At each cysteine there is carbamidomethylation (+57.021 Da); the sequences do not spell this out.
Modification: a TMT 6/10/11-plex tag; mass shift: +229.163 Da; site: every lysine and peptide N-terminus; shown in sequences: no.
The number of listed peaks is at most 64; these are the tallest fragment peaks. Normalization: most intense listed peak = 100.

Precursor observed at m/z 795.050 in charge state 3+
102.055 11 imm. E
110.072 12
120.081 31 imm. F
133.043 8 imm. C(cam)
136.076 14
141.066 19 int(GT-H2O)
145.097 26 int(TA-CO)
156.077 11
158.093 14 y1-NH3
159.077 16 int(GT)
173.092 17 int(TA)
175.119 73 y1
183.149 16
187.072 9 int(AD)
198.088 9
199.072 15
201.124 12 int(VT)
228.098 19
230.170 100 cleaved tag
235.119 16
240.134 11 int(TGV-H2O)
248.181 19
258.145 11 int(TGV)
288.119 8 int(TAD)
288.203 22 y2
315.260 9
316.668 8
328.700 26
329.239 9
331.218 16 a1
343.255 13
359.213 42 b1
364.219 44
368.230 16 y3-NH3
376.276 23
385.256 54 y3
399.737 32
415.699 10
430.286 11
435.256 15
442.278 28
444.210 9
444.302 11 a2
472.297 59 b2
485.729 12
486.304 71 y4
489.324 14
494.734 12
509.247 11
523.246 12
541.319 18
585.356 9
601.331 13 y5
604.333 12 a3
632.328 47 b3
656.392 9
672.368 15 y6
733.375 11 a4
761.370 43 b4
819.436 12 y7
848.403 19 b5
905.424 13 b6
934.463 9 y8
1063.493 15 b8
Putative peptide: ELCESGTGVTADDFADTPLR (0.99)
Formula: C97[13C]4H160N25[15N]O38S
Calculated monoisotopic mass: 2382.1212 Da
Intensity explained: 65%
Backbone bonds with an ion: 15 of 19
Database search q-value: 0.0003
Protein: Solute-binding protein family 5 domain-containing protein (EMIHUDRAFT_113427, R1D594)
Location: 881-900
Organism: Emiliania huxleyi
Measured neutral mass: 2382.128 Da
Order not shown by the fragments: T7-G8, V9-D12

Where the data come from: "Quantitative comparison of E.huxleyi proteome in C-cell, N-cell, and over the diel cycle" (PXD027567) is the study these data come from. Sampled organism(s): Emiliania huxleyi. Digestion of the proteins employed trypsin. Fragmentation: HCD; instrument: Q Exactive HF.